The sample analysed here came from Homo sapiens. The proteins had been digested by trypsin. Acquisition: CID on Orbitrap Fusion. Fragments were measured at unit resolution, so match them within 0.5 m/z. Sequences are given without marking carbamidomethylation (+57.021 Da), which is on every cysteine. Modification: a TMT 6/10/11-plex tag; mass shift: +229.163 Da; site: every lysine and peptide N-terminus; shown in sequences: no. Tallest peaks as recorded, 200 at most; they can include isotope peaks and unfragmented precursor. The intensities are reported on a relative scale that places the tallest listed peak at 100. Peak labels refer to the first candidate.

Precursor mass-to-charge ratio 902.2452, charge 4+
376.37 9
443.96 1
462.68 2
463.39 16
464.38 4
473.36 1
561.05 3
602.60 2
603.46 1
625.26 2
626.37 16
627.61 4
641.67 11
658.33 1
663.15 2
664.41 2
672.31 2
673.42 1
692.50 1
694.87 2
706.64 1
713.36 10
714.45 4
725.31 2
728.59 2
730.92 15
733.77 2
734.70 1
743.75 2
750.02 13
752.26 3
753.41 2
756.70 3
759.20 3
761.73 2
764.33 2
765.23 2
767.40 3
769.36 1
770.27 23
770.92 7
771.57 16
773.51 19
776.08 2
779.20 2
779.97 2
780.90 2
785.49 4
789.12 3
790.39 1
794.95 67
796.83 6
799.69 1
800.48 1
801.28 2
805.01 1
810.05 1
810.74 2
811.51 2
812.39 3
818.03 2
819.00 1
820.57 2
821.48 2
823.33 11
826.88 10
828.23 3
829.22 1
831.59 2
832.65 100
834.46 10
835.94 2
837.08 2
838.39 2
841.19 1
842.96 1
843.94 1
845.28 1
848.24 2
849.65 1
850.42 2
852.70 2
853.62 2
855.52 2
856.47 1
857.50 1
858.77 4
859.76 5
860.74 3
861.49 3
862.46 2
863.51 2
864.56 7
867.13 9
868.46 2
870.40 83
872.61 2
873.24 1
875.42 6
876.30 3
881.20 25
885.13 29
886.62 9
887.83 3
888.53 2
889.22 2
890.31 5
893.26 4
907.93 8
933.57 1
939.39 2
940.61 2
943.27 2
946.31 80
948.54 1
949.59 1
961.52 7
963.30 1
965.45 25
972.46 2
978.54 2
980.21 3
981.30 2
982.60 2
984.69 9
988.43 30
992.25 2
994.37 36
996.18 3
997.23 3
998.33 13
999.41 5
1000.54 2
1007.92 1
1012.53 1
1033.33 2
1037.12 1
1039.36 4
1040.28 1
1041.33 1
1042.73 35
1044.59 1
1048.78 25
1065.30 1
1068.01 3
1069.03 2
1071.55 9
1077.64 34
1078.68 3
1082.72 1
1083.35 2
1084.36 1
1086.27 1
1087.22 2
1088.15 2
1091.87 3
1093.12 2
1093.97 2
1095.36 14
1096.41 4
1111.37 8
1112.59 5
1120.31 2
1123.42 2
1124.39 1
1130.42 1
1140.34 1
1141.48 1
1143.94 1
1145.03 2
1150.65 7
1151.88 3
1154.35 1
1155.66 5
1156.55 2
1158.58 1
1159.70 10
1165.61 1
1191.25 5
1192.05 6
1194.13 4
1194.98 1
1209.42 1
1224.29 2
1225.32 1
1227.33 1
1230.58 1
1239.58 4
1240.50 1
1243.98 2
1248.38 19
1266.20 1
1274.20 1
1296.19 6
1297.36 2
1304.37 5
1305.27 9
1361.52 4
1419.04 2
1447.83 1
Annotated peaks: [(376.37, "y1"), (463.39, "y2"), (626.37, "y3"), (713.36, "y4"), (770.27, "y5"), (885.13, "y6"), (998.33, "y7"), (1111.37, "y8"), (794.95, "b14(3+)"), (1248.38, "b15(2+)"), (832.65, "b15(3+)"), (870.40, "b16(3+)"), (907.93, "b17(3+)"), (946.31, "b18(3+)"), (965.45, "b19(3+)"), (994.37, "b20(3+)"), (1048.78, "b21(3+)"), (1077.64, "b22(3+)"), (752.26, "y5-H2O"), (464.38, "y2 isotope"), (714.45, "y4 isotope"), (999.41, "y7 isotope")]
Putative IDs:
1) IQKYEEAEKDCTQAILLDGSYSK | very high
Chemical formula: C148[13C]16H265N33[15N]4O50S; Explained intensity: 50%; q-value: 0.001; Source protein: RNA polymerase II-associated protein 3 (RPAP3, Q9H6T3); Position in protein: 329-351; Observed mass: 3604.952 Da